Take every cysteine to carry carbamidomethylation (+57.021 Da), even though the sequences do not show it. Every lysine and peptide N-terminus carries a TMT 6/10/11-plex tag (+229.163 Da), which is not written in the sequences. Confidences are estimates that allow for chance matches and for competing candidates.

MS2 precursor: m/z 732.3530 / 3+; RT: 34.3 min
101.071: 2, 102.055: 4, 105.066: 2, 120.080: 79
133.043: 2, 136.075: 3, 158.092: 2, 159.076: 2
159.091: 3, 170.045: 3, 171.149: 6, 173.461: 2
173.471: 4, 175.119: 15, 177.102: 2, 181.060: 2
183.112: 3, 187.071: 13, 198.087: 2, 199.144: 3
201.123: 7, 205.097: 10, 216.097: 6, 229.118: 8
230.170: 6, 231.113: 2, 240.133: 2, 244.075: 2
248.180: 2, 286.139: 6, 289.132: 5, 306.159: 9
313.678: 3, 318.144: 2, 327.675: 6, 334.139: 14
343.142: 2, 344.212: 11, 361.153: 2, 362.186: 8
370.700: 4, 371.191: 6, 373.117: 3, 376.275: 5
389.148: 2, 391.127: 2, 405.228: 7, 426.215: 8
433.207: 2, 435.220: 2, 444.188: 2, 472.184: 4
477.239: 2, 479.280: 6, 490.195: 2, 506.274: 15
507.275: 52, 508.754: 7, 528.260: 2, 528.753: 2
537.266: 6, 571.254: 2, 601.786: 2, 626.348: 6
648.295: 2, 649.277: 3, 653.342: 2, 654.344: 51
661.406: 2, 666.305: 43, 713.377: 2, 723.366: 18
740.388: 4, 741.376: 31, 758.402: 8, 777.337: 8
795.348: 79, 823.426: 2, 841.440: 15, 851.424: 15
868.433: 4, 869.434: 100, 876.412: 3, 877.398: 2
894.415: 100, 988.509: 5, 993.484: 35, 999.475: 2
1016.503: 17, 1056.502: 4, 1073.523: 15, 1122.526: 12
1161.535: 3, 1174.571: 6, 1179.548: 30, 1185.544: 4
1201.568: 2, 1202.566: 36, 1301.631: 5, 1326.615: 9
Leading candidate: NYFSQFGEVVECTVMR
Est. probability: 0.99
Elemental formula: C94[13C]4H148N23[15N]O29S2 | Theoretical neutral mass: 2194.0390 Da | Matched intensity: 89% | Organism: Chaetomium thermophilum | Precursor neutral mass: 2194.037 Da | Order not shown by the fragments: none
Ions assigned:
  175.119 y(1)
  306.159 y(2)
  405.228 y(3)
  506.274 y(4)
  666.305 y(5)
  795.348 y(6)
  894.415 y(7)
  993.484 y(8)
  1122.526 y(9)
  1179.548 y(10)
  1326.615 y(11)
  344.212 b(1)
  507.275 b(2)
  654.344 b(3)
  741.376 b(4)
  869.434 b(5)
  1016.503 b(6)
  1073.523 b(7)
  1202.566 b(8)
  1301.631 b(9)
  158.092 y(1)-NH3
  289.132 y(2)-NH3
  648.295 y(5)-H2O
  649.277 y(5)-NH3
  777.337 y(6)-H2O
  876.412 y(7)-H2O
  1161.535 y(10)-H2O
  723.366 b(4)-H2O
  851.424 b(5)-H2O
  999.475 b(6)-NH3
  1056.502 b(7)-NH3
  1185.544 b(8)-NH3
  479.280 a(2)
  626.348 a(3)
  713.377 a(4)
  841.440 a(5)
  988.509 a(6)
  1174.571 a(8)
  159.076 int. GE-CO
  171.149 int. VV-CO
  177.102 int. FG-CO
  183.112 int. TV-H2O
  187.071 int. GE
  198.087 int. SQ-H2O
  199.144 int. VV
  201.123 int. TV
  205.097 int. FG
  216.097 int. SQ
  229.118 int. EV
  286.139 int. GEV
  334.139 int. FGE
  343.142 int. CTV-H2O
  361.153 int. CTV
  373.117 int. ECT-H2O
  389.148 int. VEC
  391.127 int. ECT
  433.207 int. FGEV
  490.195 int. VECT
  101.071 imm. Q
  102.055 imm. E
  120.080 imm. F
  133.043 imm. C(cam)
  136.075 imm. Y
  230.170 tag ion

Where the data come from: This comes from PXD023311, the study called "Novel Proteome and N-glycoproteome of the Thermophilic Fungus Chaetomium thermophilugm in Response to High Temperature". Biological source: Thermochaetoides thermophila. Sample conditions: strain: CGMCC 3.17990; material: mycelium; medium: CCM medium; time: 3 days growth; temperature: 30, 50 and 55 °C mixed in one TMT set; fraction: 11. Protease: trypsin. Recorded with HCD fragmentation (instrument: Q Exactive Plus).